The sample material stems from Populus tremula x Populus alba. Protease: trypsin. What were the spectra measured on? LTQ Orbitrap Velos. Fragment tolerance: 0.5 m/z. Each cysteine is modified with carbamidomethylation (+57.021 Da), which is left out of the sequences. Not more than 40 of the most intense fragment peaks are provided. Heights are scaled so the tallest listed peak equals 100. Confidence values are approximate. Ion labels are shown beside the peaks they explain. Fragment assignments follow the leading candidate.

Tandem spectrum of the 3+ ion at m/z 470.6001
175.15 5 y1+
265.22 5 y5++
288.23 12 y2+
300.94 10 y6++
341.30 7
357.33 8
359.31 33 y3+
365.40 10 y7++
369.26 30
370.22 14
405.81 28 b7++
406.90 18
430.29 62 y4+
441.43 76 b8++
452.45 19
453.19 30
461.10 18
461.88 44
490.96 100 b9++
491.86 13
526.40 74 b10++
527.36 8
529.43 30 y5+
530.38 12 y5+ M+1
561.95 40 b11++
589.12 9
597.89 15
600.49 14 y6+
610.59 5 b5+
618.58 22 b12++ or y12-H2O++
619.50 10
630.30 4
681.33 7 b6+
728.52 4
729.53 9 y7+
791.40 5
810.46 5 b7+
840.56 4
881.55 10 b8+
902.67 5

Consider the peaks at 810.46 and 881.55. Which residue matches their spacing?
The two peaks differ by 71.09; this matches alanine (A), residue mass 71.04.

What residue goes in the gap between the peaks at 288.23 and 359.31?
Gap: 71.08 | Match: alanine (A) | Residue mass: 71.04

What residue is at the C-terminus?
Arginine (R).

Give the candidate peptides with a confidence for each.
RQPDLAEAVAAIR
Probability correct: 99%
Could also be: none

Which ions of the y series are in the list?
y1, y2, y3, y4, y5, y6 and y7.

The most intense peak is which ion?
Identity of m/z 490.96: b9++ - the first 9 residues (RQPDLAEAV), charge 2+.

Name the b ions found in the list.
b5, b6, b7, b8, b9, b10 and b11.

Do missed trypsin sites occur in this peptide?
The missed-cleavage count is 1, with no cut after R1.